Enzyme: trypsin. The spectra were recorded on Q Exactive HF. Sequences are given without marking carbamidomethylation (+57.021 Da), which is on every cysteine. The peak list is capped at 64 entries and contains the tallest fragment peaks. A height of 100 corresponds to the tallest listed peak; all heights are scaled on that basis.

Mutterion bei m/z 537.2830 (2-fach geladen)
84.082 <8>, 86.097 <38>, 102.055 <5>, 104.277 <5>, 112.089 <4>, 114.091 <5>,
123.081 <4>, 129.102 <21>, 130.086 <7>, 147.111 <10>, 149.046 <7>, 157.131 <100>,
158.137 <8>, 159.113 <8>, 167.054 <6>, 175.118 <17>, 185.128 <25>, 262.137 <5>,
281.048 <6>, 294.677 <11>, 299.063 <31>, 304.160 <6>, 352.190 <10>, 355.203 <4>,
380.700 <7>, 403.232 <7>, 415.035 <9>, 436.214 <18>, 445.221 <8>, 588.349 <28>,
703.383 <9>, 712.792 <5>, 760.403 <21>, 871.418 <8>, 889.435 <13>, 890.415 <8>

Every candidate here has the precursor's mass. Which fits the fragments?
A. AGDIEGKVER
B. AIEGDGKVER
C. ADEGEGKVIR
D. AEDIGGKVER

Answer: B
Series b and y, matched ions: 5 for A, 11 for B, 1 for C and 5 for D.

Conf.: 0.99
Annotation: imm. K-NH3 at 84.08, imm. L/I at 86.10, imm. E at 102.06, a2 at 157.13, y1 at 175.12, b2 at 185.13, y5^2+ at 294.68, y2 at 304.16, y6^2+ at 352.19, y7^2+ at 380.70, y3 at 403.23, y8-H2O^2+ at 436.21, y8^2+ at 445.22, y5 at 588.35, y7 at 760.40, y8-H2O at 871.42, y8 at 889.44